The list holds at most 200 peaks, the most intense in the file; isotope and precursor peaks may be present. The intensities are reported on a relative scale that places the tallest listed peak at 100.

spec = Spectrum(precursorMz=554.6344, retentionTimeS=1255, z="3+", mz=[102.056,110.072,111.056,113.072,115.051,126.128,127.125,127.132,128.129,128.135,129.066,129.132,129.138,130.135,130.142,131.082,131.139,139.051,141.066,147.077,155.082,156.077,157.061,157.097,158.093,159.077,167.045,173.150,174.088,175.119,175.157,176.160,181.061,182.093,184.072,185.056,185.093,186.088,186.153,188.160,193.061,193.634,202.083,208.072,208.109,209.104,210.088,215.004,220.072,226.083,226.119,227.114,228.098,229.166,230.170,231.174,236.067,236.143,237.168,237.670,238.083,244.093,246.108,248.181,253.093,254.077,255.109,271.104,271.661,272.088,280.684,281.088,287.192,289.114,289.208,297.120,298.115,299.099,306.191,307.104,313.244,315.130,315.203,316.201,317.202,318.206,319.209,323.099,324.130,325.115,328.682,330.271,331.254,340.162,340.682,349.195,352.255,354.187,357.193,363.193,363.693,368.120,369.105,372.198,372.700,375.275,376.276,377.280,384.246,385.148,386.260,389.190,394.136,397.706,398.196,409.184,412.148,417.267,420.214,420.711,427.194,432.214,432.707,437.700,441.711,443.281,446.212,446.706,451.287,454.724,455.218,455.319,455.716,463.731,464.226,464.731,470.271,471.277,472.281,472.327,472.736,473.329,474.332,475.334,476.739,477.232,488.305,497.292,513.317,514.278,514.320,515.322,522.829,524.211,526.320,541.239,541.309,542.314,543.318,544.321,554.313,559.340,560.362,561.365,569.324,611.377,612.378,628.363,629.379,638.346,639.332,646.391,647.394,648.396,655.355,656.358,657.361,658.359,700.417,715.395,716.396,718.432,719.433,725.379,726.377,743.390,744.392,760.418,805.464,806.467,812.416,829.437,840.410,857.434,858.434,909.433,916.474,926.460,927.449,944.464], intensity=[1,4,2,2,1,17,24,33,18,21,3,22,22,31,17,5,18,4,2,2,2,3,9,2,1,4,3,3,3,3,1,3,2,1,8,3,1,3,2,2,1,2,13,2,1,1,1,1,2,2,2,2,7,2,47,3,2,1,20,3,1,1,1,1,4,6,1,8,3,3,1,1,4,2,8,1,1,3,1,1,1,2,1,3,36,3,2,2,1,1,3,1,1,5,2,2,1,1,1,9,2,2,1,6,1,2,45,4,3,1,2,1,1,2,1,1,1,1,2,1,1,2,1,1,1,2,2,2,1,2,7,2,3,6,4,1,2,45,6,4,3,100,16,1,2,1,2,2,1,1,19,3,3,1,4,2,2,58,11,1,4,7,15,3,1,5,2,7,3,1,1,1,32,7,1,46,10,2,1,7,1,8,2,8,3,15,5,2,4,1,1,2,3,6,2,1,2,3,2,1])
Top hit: (+229.16)-SPGANSNSASSPK(+229.16) (99%)
Mods: a TMT 6/10/11-plex tag on the N-terminus and a TMT 6/10/11-plex tag on K13; Precursor mass error: +1.7 ppm; Bond coverage: 11 of 12; Protein: Nascent polypeptide-associated complex subunit alpha, muscle-specific form (Naca, P70670); Residues: 1807-1819; Stretches of unproven order: P2-G3
Matched peaks: 126.128 = reporter ion; 127.125 = reporter ion; 127.132 = reporter ion; 128.129 = reporter ion; 128.135 = reporter ion; 129.066 = int(GA); 129.132 = reporter ion; 129.138 = reporter ion; 130.135 = reporter ion; 130.142 = reporter ion; 131.082 = int(SA-CO); 131.139 = reporter ion; 141.066 = int(SA-H2O); 155.082 = int(PG); 157.097 = int(SP-CO); 158.093 = int(AN-CO); 159.077 = int(SA); 174.088 = int(NS-CO); 184.072 = int(NS-H2O); 185.093 = int(SP); 186.088 = int(AN); 202.083 = int(NS); 226.119 = int(PGA); 228.098 = int(SAS-H2O); 230.170 = whole tag; 231.174 = whole tag+i; 237.168 = y2²⁺; 237.670 = y2²⁺+i; 246.108 = int(SAS); 271.104 = int(SNS-H2O); 280.684 = y3²⁺; 289.114 = int(SNS); 289.208 = a1; 317.202 = b1; 318.206 = b1+i; 340.162 = int(PGAN); 376.276 = y1; 377.280 = y1+i; 386.260 = a2; 427.194 = int(PGANS); 443.281 = a3; 455.319 = y2-H2O; 471.277 = b3; 472.281 = b3+i; 473.329 = y2; 474.332 = y2+i; 475.334 = y2+2i; 514.320 = a4; 515.322 = a4+i; 541.239 = int(PGANSN); 542.314 = b4; 543.318 = b4+i; 544.321 = b4+2i; 560.362 = y3; 561.365 = y3+i; 628.363 = a5; 629.379 = y4-H2O; 638.346 = b5-H2O; 639.332 = b5-NH3; 647.394 = y4; 648.396 = y4+i; 656.358 = b5; 657.361 = b5+i; 658.359 = b5+2i; 700.417 = y5-H2O; 715.395 = a6; 716.396 = a6+i; 718.432 = y5; 719.433 = y5+i; 725.379 = b6-H2O; 726.377 = b6-H2O+i; 743.390 = b6; 744.392 = b6+i; 805.464 = y6; 806.467 = y6+i; 829.437 = a7; 840.410 = b7-NH3; 857.434 = b7; 858.434 = b7+i; 916.474 = a8; 926.460 = b8-H2O; 944.464 = b8

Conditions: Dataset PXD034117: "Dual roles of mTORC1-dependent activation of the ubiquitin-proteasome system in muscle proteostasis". The sample was obtained from Mus musculus. The sample: material: skeletal muscle. Digestion protease: trypsin. Analysis was carried out on Q Exactive HF.